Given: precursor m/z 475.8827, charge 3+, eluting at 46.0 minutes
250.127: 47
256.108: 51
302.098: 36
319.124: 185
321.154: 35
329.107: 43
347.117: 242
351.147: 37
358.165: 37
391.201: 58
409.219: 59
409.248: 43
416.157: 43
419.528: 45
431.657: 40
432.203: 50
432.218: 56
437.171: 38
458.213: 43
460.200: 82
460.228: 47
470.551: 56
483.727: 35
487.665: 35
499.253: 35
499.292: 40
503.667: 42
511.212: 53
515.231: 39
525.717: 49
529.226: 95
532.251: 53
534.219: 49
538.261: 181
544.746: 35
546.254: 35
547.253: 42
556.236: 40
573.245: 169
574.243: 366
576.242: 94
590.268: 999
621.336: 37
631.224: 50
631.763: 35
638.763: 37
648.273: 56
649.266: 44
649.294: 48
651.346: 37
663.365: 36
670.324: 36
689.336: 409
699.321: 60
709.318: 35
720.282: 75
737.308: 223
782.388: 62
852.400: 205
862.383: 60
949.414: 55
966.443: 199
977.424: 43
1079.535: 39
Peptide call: C(cam)WINYVDYHR
Reliability: 99%
Modified residues: carbamidomethylation on C1; Molecular formula: C65H88N18O17S; Share of listed intensity explained: 61%; Backbone bonds with an ion: 5 of 9; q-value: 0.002
Marked peaks:
250.127: 47 "none"
256.108: 51 "none"
302.098: 36 "none"
319.124: 185 "a2"
321.154: 35 "none"
329.107: 43 "b2-H2O"
347.117: 242 "b2"
351.147: 37 "none"
358.165: 37 "none"
391.201: 58 "none"
409.219: 59 "none"
409.248: 43 "none"
416.157: 43 "internal DYH"
419.528: 45 "none"
431.657: 40 "none"
432.203: 50 "a3"
432.218: 56 "none"
437.171: 38 "none"
458.213: 43 "y3-NH3"
460.200: 82 "b3"
460.228: 47 "none"
470.551: 56 "none"
483.727: 35 "y7²⁺"
487.665: 35 "none"
499.253: 35 "none"
499.292: 40 "none"
503.667: 42 "none"
511.212: 53 "none"
515.231: 39 "none"
525.717: 49 "none"
529.226: 95 "none"
532.251: 53 "none"
534.219: 49 "none"
538.261: 181 "none"
544.746: 35 "none"
546.254: 35 "none"
547.253: 42 "none"
556.236: 40 "b4-H2O"
573.245: 169 "y4-NH3"
574.243: 366 "b4"
576.242: 94 "none"
590.268: 999 "y4"
621.336: 37 "none"
631.224: 50 "none"
631.763: 35 "none"
638.763: 37 "none"
648.273: 56 "none"
649.266: 44 "none"
649.294: 48 "none"
651.346: 37 "none"
663.365: 36 "none"
670.324: 36 "none"
689.336: 409 "y5"
699.321: 60 "none"
709.318: 35 "none"
720.282: 75 "b5-NH3"
737.308: 223 "b5"
782.388: 62 "none"
852.400: 205 "y6"
862.383: 60 "none"
949.414: 55 "y7-NH3"
966.443: 199 "y7"
977.424: 43 "none"
1079.535: 39 "y8"

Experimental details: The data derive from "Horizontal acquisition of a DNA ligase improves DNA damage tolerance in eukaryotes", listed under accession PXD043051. Species of origin: Adineta vaga. Sample conditions: material: whole animal soluble protein extract. Proteins were proteolysed with trypsin. What were the spectra measured on? timsTOF Pro.